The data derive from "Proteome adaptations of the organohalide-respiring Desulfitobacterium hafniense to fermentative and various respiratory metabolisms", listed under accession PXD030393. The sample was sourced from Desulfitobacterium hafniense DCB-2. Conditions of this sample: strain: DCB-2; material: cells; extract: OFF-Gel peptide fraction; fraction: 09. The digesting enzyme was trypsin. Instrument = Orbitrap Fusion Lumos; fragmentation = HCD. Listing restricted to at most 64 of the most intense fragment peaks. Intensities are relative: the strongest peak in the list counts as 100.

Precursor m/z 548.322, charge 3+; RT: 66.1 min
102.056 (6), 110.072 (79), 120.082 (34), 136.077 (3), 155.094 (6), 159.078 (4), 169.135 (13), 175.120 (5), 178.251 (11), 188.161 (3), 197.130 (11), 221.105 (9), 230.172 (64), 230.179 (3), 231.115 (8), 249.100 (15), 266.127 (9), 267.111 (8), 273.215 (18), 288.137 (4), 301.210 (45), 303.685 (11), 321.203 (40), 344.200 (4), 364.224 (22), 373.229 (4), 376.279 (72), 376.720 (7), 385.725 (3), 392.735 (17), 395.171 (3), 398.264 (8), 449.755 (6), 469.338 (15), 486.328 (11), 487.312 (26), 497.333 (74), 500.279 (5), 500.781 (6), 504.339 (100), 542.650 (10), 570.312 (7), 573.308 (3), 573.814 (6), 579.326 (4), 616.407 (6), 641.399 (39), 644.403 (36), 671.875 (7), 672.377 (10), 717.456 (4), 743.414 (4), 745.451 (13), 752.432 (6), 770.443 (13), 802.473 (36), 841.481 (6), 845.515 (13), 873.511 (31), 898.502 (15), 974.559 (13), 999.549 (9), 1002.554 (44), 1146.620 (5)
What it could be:
- [TMT6plex]-APVFTGAEHQK[TMT6plex] (confidence 99%)
Calculated monoisotopic mass: 1641.9244 Da; Matched intensity: 90%; Bond coverage: 10 of 10; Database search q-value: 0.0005; Protein match: RNA polymerase, sigma-24 subunit, ECF subfamily (Dhaf_2805, B8FXB0); Species: Desulfitobacterium hafniense; Residues the ladder does not order: none
Annotation:
ion	m/z
y1	376.279
y2	504.339
y3	641.399
y3²⁺	321.203
y4	770.443
y4²⁺	385.725
y5	841.481
y6	898.502
y6²⁺	449.755
y7	999.549
y7²⁺	500.279
y8	1146.620
y8²⁺	573.814
y10²⁺	671.875
b1	301.210
b2	398.264
b3	497.333
b4	644.403
b5	745.451
b6	802.473
b7	873.511
b8	1002.554
b9²⁺	570.312
y2-H2O	486.328
y2-NH3	487.312
y4-H2O	752.432
y4-H2O²⁺	376.720
a1	273.215
a3	469.338
a4	616.407
a5	717.456
a7	845.515
a8	974.559
parent-NH3³⁺	542.650
internal-TG	159.078
internal-PV-CO	169.135
internal-PV	197.130
internal-EH-H2O	249.100
internal-HQ	266.127
internal-EH	267.111
internal-PVF	344.200
internal-EHQ	395.171
internal-PVFTGA	573.308
immonium E	102.056
immonium H	110.072
immonium F	120.082
intact tag	230.172
y7²⁺ M+1	500.781
y10²⁺ M+1	672.377